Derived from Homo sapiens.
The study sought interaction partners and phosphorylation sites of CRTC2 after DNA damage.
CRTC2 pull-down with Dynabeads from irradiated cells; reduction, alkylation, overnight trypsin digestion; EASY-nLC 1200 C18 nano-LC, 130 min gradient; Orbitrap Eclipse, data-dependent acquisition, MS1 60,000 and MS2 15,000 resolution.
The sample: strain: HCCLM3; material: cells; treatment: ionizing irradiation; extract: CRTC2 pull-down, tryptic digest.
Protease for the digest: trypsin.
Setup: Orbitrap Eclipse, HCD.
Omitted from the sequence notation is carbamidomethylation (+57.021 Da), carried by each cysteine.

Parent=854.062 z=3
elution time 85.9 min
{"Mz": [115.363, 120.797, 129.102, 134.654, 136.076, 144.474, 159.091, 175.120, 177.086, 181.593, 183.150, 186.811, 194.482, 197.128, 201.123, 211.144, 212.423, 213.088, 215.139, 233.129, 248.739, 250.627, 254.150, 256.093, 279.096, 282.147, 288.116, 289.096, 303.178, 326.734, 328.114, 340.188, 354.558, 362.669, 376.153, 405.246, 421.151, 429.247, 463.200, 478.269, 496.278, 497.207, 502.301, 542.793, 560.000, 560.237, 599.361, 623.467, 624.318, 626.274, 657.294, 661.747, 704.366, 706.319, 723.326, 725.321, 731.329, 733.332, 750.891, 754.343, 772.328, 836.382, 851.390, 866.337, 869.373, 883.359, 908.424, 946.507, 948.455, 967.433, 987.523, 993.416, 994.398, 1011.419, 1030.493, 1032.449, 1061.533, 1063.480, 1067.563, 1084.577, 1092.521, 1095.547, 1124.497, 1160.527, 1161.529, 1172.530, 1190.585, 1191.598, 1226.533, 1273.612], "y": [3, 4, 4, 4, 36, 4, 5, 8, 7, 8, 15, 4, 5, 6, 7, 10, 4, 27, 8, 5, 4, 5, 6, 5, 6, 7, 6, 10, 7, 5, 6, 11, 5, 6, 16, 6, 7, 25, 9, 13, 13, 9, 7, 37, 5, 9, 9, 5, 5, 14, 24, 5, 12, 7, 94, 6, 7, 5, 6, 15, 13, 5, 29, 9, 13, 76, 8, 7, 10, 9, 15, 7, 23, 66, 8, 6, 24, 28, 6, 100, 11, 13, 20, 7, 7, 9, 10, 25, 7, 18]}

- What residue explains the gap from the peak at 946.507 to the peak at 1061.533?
  They sit 115.026 apart, and that matches aspartate (D) (residue mass 115.027).

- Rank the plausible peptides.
  #1 LPPPPPPSYDPDYIQCPYCQR | 0.99

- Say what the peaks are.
  136.076,imm Y
175.120,y1
183.150,a2
211.144,b2
282.147,internal-PPS
303.178,y2
328.114,internal-DPD
376.153,internal-YDP
405.246,b4
502.301,b5
560.237,internal-PPSYD
599.361,b6
626.274,y4
657.294,internal-PPPSYD
723.326,y5
866.337,y6-17
883.359,y6
946.507,b9
994.398,y7-17
1011.419,y7
1061.533,b10
1124.497,y8
1273.612,b12

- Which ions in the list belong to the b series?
  b2, b4, b5, b6, b9, b10 and b12.

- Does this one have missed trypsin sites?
  Missed sites: 0.

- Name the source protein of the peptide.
  Zinc finger C2HC domain-containing protein 1A (ZC2HC1A, Q96GY0), residues 107 to 127.

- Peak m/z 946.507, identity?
  The peak at m/z 946.507 is b9: the first 9 residues (LPPPPPPSY), charge 1+.